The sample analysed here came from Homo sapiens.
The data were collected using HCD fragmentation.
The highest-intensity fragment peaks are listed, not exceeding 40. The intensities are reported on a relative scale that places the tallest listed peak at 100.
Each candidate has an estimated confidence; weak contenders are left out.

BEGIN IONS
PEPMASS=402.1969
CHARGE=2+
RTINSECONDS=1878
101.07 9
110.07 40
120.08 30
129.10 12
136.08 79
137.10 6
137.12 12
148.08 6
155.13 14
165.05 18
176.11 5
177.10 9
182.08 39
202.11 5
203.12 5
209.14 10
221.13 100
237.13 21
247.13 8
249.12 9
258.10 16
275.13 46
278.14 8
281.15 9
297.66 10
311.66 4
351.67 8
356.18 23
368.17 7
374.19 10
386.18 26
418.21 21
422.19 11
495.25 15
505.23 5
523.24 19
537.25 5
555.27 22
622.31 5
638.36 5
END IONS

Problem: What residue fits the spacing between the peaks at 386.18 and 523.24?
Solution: Gap: 137.06 | Match: histidine (H) | Residue mass: 137.06

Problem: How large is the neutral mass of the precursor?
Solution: It comes to 802.379 Da, via (m/z − 1.00728) × 2.

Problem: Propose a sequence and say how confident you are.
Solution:
- TFHHVY: high

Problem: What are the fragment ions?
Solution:
a2	221.13
immonium Y	136.08
internal HH	275.13
immonium H	110.07
y1	182.08
immonium F	120.08
b3	386.18
y4	555.27
y3	418.21
internal HV	237.13
b4	523.24
a4	495.25
internal FHH	422.19
internal HHV	374.19
internal HV-CO	209.14
b2	249.12
y2	281.15
internal HH-CO	247.13
y5 2+	351.67
y4 2+	278.14
b3-H2O	368.17
y4-H2O	537.25
b4-H2O	505.23
b5	622.31
b5 2+	311.66

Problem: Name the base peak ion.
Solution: The peak at m/z 221.13 comes from a2, that is, the first 2 residues (TF), charge 1+, minus CO.

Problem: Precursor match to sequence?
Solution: +3.8 ppm, based on a calculated m/z of 402.1954.